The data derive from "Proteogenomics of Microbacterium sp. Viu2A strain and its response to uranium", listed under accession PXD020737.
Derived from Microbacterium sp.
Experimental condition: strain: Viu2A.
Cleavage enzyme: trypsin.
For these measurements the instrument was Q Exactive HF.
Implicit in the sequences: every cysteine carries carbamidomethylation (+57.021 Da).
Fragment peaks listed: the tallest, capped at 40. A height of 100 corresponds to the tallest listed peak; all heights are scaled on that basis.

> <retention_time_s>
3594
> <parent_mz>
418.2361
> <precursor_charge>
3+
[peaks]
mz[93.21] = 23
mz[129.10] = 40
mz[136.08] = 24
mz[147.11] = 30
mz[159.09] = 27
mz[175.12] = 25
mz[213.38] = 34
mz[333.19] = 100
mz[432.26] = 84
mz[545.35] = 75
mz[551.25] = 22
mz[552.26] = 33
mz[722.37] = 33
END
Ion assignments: {"y1": 147.11, "y2": 333.19, "y3": 432.26, "y4": 545.35, "b3²⁺": 159.09, "y1-H2O": 129.10, "imm Y": 136.08}
Likeliest peptide: TKSYEVIVWK, high
Bonds covered: 5 of 9
Measured neutral mass: 1251.686 Da
Residues whose order the peaks leave open: T1-S3, Y4-V6